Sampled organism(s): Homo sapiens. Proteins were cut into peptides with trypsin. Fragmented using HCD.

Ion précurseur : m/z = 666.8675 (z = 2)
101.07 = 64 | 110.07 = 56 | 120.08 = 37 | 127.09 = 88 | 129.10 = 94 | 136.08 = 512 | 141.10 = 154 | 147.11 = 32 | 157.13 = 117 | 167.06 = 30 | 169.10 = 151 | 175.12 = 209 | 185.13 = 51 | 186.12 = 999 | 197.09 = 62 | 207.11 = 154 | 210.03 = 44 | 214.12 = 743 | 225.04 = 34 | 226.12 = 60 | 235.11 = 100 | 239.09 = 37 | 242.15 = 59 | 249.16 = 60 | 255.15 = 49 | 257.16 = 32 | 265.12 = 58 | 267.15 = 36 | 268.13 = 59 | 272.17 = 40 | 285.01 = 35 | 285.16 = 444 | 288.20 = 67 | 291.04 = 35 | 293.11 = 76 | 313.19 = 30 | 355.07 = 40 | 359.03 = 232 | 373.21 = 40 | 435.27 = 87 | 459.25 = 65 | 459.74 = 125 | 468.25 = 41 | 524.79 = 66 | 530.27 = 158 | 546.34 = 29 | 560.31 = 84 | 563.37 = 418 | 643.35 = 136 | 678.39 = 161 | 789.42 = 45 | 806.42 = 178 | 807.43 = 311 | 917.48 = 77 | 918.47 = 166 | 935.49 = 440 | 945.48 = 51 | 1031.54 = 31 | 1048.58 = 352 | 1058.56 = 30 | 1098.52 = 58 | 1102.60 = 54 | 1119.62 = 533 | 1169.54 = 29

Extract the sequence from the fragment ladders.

The precursor ion (m/z 666.8675, charge 2+) has a neutral mass of 1331.720 Da.

y-ion series, C-terminus onward, starting at 19.018 (water plus a proton):
y1 175.12: +156.10 = R
y2 288.20: +113.08 = L/I
y3 435.27: +147.07 = F
y4 563.37: +128.10 = K
y5 678.39: +115.02 = D
y6 807.43: +129.04 = E
y7 935.49: +128.06 = Q
y8 1048.58: +113.09 = L/I
y9 1119.62: +71.04 = A
Taking the last y ion from MH+ leaves 213.11 = maybe G + R, or N + V; order not shown

b series, N-terminal residue first, counted from a proton (1.007):
b2 214.12: +213.11 = maybe G + R, or N + V; order not shown
b3 285.16: +71.04 = A

Result: <gap 213.11>ALQEDKFLR, incomplete where a mass is shown. L = Leu or Ile.

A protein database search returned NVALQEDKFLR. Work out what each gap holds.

213.11 = NV (calculated 213.111)
Its calculated mass is 1331.720 Da, and the precursor gives 1331.720.

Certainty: 99%
Peak identities: immonium Q 101.07 | immonium F 120.08 | int AL-28 157.13 | y1 175.12 | int AL 185.13 | a2 186.12 | b2-17 197.09 | b2 214.12 | int LQ 242.15 | a3 257.16 | b3-18 267.15 | b3-17 268.13 | b3 285.16 | y2 288.20 | int ALQ 313.19 | y3 435.27 | y7-18(2+) 459.25 | y7-17(2+) 459.74 | y7(2+) 468.25 | y8(2+) 524.79 | y4-17 546.34 | y9(2+) 560.31 | y4 563.37 | y5 678.39 | y6 807.43 | y7-18 917.48 | y7-17 918.47 | y7 935.49 | y8-17 1031.54 | y8 1048.58 | y9-17 1102.60 | y9 1119.62
Probable co-eluting peptide: YAYEYLGNSPR (2+, m/z 666.81): b2 235.11 | y2 272.17 | y5 530.27 | y6 643.35 | y7 806.42 | y9 1098.52